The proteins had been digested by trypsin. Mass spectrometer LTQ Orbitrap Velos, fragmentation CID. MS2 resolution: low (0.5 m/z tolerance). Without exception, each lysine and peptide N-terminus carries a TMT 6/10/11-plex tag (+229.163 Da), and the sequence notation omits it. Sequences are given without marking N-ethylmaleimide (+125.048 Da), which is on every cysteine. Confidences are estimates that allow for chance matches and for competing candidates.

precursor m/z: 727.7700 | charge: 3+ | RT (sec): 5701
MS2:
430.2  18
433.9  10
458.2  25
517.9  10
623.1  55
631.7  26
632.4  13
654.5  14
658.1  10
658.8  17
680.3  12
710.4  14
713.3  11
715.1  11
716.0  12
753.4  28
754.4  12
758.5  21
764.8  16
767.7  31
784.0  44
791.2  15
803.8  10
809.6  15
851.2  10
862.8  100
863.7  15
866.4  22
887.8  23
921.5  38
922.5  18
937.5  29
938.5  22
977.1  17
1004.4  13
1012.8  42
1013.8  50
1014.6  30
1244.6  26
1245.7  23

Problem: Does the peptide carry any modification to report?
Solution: Nope.

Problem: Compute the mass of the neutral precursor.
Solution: 2180.288 Da = 3 × (m/z − 1.00728).

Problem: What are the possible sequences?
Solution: CPVVLAPLLYPEKR
Probability correct: 99%

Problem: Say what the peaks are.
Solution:
758.5,y4
921.5,y5
1244.6,y8
623.1,y8²⁺
658.8,y9²⁺
715.1,y10²⁺
764.8,y11²⁺
862.8,y13²⁺
458.2,b1
753.4,b4
866.4,b5
937.5,b6
1004.4,b13²⁺
430.2,a1
517.9,b7²⁺ or y6²⁺
754.4,b4 13C
922.5,y5 13C
938.5,b6 13C
1245.7,y8 13C

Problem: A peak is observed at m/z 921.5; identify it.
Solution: Identity of m/z 921.5: y5 - the last 5 residues (YPEKR), charge 1+.

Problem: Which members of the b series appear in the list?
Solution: b1, b4, b5, b6 and b13.